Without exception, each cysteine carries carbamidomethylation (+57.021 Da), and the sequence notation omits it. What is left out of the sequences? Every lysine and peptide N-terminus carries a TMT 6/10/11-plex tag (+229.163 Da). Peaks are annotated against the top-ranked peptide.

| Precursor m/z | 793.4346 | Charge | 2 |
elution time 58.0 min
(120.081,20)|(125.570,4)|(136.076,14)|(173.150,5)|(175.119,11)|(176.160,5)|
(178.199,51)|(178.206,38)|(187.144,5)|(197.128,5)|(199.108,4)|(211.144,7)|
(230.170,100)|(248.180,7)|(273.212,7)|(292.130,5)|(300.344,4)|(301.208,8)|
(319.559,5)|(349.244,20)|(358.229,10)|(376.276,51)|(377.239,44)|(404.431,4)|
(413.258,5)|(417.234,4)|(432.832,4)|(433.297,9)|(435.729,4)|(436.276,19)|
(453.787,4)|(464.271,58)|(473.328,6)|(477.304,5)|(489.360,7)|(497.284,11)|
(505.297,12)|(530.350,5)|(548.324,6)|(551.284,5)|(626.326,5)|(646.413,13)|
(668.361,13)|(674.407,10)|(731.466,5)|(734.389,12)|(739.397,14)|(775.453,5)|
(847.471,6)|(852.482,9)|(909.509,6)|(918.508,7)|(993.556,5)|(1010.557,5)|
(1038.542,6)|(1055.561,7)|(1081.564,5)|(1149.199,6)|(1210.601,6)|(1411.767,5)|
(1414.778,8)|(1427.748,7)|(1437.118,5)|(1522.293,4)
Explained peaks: 120.081 immonium F | 136.076 immonium Y | 230.170 whole tag | 273.212 a(1) | 301.208 b(1) | 358.229 b(2) | 376.276 y(1) | 477.304 a(3) | 505.297 b(3) | 548.324 y(3) | 668.361 b(4) | 734.389 y(5) | 739.397 b(5) | 847.471 y(6) | 852.482 b(6) | 909.509 b(7) | 918.508 y(7) | 1010.557 a(8) | 1038.542 b(8) | 1081.564 y(8) | 1210.601 b(10)
Ranking:
#1 AGFYALGEGDK, 99%
PTMs: only the fixed ones | Chemical formula: C67[13C]8H114N14[15N]2O21 | Calculated mass: 1584.8554 Da | Precursor error: -0.4 ppm | Bond coverage: 9 of 10 | From protein: E3 ubiquitin-protein ligase XIAP (Xiap, Q60989) | Protein positions: 286-296 | Observed mass: 1584.855 Da | Order not shown by the fragments: G9-D10

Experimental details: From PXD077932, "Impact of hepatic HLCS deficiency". Sample: Mus musculus. Sample conditions: run type: fraction series; material: liver; genotype: Hlcs floxed; time: 24 h fasted; tmt mix: eGFP-injected control and iCre-injected Hlcs liver knockout; fraction: 6. The proteins underwent trypsin digestion. Peptides were fragmented with HCD and the spectra were recorded on Orbitrap Fusion Lumos.